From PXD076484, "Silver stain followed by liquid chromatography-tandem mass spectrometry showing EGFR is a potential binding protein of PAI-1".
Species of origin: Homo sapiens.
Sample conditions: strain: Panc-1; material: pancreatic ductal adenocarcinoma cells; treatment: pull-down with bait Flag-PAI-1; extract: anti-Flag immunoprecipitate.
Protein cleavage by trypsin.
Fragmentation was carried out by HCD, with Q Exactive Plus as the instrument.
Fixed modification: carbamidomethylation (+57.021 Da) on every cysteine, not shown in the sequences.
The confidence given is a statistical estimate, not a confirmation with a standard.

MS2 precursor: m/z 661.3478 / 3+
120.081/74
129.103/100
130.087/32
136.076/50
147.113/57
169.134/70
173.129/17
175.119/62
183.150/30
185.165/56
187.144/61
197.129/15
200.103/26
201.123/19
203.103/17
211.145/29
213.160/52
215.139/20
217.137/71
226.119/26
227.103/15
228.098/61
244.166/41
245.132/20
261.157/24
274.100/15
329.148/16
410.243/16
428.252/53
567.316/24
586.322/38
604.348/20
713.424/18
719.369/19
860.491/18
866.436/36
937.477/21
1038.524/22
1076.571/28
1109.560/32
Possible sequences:
1) (+26)-SNTPILVDGKDVMPEVNK - 0.40
Observed mass: 1981.022 Da
Labelled peaks:
147.113	y1
261.157	y2
586.322	y5
228.098	b2
329.148	b3
129.103	y1-H2O
130.087	y1-NH3
200.103	a2